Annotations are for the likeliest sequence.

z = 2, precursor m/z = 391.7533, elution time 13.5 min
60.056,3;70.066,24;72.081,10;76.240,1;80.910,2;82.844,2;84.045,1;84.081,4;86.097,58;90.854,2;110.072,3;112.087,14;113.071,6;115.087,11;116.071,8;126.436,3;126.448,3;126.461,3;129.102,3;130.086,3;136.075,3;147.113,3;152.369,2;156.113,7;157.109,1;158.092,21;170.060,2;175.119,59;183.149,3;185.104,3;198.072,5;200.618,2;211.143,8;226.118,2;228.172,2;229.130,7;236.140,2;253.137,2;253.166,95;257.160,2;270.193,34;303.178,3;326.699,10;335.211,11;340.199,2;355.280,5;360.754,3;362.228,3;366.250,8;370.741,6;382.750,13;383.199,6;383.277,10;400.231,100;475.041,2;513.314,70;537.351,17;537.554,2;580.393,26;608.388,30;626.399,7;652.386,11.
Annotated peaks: [(175.119, "y1"), (303.178, "y3"), (400.231, "y4"), (200.618, "y4^2+"), (513.314, "y5"), (257.160, "y5^2+"), (335.211, "y6^2+"), (270.193, "b2"), (383.277, "b3"), (537.351, "b5"), (608.388, "b6"), (157.109, "y1-H2O"), (158.092, "y1-NH3"), (229.130, "y2-NH3"), (652.386, "y6-NH3"), (326.699, "y6-NH3^2+"), (253.166, "b2-NH3"), (366.250, "b3-NH3"), (355.280, "a3"), (580.393, "a6"), (382.750, "precursor-H2O^2+"), (183.149, "internal IP-CO"), (211.143, "internal IP"), (226.118, "internal PGA"), (70.066, "imm(P)"), (86.097, "imm(L/I)"), (112.087, "imm(R-NH3)")]
Likeliest peptide: LRIPGAR - high, 99%
PTMs: none | Calculated monoisotopic mass: 781.4923 Da | Matched intensity: 83% | Cleavages seen: 6 of 6 | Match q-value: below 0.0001 | Organism: Sordaria macrospora | Order taken from the database: none

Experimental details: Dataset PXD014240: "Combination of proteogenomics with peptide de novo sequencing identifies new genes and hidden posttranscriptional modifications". Species: Sordaria macrospora. Recorded for this sample: strain: R19027 (wild type); genotype: wild type; genome: PRJNA391581; material: mycelium; time: 7 days; medium: BMM liquid medium; method: trypsin digestion, pH 8. Peptides were generated by digestion with trypsin.